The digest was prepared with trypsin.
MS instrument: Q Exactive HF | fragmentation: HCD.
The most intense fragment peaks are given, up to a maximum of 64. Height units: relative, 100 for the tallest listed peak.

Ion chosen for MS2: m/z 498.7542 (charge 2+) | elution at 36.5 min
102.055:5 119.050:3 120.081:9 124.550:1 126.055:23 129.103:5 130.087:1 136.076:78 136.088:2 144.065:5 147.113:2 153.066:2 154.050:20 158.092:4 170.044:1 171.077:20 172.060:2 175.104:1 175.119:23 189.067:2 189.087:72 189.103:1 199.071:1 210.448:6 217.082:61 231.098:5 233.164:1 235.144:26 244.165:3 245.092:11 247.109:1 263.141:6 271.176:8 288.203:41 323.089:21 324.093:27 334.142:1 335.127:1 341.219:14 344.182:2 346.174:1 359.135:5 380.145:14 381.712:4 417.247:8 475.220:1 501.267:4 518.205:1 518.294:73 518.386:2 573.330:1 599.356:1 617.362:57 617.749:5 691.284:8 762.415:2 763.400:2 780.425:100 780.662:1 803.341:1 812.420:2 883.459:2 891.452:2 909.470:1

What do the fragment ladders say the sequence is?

The precursor ion (m/z 498.7542, charge 2+) has a neutral mass of 995.494 Da.

Take water plus a proton (19.018) as the start and read the y series from the C-terminus:
y1 175.119: +156.101 = R
y2 288.203: +113.084 = L/I
y3 417.247: +129.044 = E
y4 518.294: +101.047 = T
y5 617.362: +99.068 = V
y6 780.425: +163.063 = Y
y7 909.470: +129.045 = E
Gap from the last y ion to MH+: 87.03 = S

Starting from a proton (1.007), the b series reads from the N-terminus:
b2 217.082: +216.075 = possibly D + T, or E + S (order not shown)
b3 380.145: +163.063 = Y

SEYVTELR is the matched peptide, and its calculated mass is 995.492 Da. Note that the steps do not separate L from I.

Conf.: 99%
Peaks accounted for: 102.055 imm(E), 136.076 imm(Y), 158.092 y(1)-NH3, 175.119 y(1), 189.087 a(2), 199.071 b(2)-H2O, 217.082 b(2), 231.098 int(TE), 235.144 int(YV-CO), 263.141 int(YV), 271.176 y(2)-NH3, 288.203 y(2), 344.182 int(TEL), 380.145 b(3), 381.712 y(6)-H2O^2, 417.247 y(3), 501.267 y(4)-NH3, 518.294 y(4), 599.356 y(5)-H2O, 617.362 y(5), 762.415 y(6)-H2O, 763.400 y(6)-NH3, 780.425 y(6), 891.452 y(7)-H2O, 909.470 y(7)